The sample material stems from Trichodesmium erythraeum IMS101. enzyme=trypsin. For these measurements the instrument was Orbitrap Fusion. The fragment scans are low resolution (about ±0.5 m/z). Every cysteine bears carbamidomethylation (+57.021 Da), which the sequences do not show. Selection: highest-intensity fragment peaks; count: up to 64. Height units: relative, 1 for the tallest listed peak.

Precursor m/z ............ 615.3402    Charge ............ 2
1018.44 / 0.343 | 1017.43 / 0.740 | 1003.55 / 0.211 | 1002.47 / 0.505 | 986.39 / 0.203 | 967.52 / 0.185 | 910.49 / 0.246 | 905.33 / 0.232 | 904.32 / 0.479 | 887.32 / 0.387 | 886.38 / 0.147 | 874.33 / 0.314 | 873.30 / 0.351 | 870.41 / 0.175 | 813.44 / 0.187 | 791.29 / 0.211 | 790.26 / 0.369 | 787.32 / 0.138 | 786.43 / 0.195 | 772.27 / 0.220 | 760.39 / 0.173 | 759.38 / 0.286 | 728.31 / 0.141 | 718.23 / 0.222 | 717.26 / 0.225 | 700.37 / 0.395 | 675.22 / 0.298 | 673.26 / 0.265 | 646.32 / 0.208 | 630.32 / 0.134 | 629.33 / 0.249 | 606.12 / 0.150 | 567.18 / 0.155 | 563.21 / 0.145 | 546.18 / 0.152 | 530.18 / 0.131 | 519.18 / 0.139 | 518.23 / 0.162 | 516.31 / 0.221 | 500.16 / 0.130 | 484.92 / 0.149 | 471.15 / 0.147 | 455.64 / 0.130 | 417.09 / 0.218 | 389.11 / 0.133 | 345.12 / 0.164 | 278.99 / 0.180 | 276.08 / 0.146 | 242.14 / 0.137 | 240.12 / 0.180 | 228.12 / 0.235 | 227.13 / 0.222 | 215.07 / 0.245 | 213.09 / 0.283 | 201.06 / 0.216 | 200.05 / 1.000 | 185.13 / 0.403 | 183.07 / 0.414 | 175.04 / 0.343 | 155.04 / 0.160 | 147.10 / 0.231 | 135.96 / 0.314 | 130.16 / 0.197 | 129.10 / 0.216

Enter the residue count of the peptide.
10 amino acid residues.

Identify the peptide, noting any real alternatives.
1. NLDQLKELEK, probability 99%

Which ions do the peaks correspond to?
a2 (200.05) | y8 (1002.47) | y7 (887.32) | y6 (759.38) | y5-NH3 (629.33) | b2 (228.12) | y1 (147.10) | y1-H2O (129.10) | y8 M+1 (1003.55) | y5 (646.32) | y7-NH3 (870.41) | y6 M+1 (760.39) | y4 (518.23) | b5-NH3 (567.18) | b4 (471.15) | y2 (276.08) | y5-NH3 M+1 (630.32) | y3 (389.11) | y4-H2O (500.16)

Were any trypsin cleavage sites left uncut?
Yes; the enzyme missed 1, after K6.